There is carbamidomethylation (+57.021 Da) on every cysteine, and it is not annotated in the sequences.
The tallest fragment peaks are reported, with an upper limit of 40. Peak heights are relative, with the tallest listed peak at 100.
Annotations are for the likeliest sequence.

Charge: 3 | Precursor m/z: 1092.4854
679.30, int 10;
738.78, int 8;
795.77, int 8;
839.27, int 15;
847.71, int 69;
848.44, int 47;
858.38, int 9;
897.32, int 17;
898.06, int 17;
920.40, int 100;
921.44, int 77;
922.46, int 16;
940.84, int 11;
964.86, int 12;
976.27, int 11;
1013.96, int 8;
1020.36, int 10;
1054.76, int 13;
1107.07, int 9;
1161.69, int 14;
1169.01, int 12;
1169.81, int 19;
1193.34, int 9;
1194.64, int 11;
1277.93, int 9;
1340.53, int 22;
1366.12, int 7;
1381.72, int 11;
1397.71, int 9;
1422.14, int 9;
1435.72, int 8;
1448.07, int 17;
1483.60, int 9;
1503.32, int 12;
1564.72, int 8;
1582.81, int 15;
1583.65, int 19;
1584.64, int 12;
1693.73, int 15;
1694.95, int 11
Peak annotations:
y7: 920.40
y10: 1193.34
y11: 1340.53
y14: 1693.73
y14++: 847.71
y15++: 897.32
y16++: 940.84
y17++: 976.27
y20++: 1169.01
b6: 679.30
b7: 839.27
b13: 1483.60
b14: 1582.81
Plausible peptides: {"FSSEEVCTCPQASVPQQFSSVPWNSFNR": "fairly confident"}
PTMs: only the fixed ones; Calculated monoisotopic mass: 3274.4448 Da; Taxon: Mus musculus; Observed mass: 3274.434 Da; Residues the ladder does not order: F1-V6, C9-Q11, P15-Q17, S19-V21, P22-R28

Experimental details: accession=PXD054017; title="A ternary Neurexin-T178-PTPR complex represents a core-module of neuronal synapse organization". The study covers Mus musculus and Rattus norvegicus. Sample details: material: brain membrane fraction; treatment: affinity purification with anti-NRX1A; method: Orbitrap Elite, CID top10. Peptides were produced with trypsin as the protease. Peptides were fragmented with CID. The fragment scans are low resolution (about ±0.5 m/z).